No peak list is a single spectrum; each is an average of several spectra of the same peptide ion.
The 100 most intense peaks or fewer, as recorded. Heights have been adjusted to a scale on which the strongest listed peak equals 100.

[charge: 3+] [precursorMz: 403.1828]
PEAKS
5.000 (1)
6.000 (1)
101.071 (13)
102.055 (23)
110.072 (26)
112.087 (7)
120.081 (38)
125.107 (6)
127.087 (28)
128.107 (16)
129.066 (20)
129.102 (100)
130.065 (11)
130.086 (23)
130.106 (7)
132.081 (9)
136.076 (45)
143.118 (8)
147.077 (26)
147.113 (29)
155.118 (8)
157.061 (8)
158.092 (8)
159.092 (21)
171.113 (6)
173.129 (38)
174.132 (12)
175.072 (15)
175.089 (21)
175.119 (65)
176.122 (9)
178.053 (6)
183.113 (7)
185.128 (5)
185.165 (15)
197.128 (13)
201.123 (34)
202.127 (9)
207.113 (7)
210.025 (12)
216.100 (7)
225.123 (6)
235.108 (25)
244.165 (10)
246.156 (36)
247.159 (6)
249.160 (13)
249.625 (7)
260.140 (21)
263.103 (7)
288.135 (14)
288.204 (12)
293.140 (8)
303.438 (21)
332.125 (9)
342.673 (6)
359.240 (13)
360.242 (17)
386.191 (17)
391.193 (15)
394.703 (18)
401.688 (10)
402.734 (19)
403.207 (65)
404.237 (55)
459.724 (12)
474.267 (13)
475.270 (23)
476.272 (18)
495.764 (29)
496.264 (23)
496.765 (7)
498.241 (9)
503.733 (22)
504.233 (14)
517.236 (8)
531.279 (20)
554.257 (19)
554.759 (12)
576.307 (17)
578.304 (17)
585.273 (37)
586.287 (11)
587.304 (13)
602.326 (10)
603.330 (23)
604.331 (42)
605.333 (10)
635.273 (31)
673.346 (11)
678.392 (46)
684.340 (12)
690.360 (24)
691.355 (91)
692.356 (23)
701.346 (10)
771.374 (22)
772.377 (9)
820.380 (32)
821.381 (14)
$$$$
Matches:
#1 SSDFSVSHDAR | 0.99
Chemical formula: C49H74N16O20
Calculated mass: 1206.5265 Da
Order not shown by the fragments: H8-D9
Identified fragments: 175.119 is y1, 120.081 is imm(F), 585.273 is y5, 246.156 is y2, 147.077 is a2, 110.072 is imm(H), 771.374 is y7, 386.191 is y7++, 175.072 is b2, 684.340 is y6, 459.724 is y8++, 498.241 is y4, 176.122 is y1 isotope, 772.377 is y7 isotope, 158.092 is y1-NH3, 517.236 is y9++, 293.140 is y5++, 157.061 is b2-H2O, 249.625 is y4++, 112.087 is imm(R-NH3), 247.159 is y2 isotope, 342.673 is y6++

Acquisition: Organism: Escherichia coli. Precursor fragmentation: HCD.